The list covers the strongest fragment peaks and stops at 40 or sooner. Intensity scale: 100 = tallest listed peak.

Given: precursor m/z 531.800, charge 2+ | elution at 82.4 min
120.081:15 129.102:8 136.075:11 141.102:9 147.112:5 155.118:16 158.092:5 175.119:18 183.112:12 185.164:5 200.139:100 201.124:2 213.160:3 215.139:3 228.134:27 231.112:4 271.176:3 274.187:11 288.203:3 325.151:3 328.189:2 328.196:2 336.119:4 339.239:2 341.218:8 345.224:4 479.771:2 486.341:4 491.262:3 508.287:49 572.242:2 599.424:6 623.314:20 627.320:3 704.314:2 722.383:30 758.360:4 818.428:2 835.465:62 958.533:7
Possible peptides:
#1 NILVDYGLR - 0.99
Calculated mass: 1061.5869 Da; Explained intensity: 75%; Cleavages seen: 7 of 8; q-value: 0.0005; Organism: Homo sapiens; Measured neutral mass: 1061.585 Da
Peak identities: immonium Y (136.075), y1-17 (158.092), y1 (175.119), internal LV-28 (185.164), a2 (200.139), internal LV (213.160), b2 (228.134), y2-17 (271.176), y2 (288.203), internal LVD (328.189), y3-17 (328.196), internal DYG (336.119), b3 (341.218), y3 (345.224), y4-17 (491.262), y4 (508.287), y5 (623.314), y6 (722.383), y7 (835.465)

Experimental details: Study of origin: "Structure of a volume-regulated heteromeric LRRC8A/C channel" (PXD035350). The study's record names Homo sapiens and Mus musculus. The protein sample was treated with trypsin for digestion. Measured on Orbitrap Exploris 480.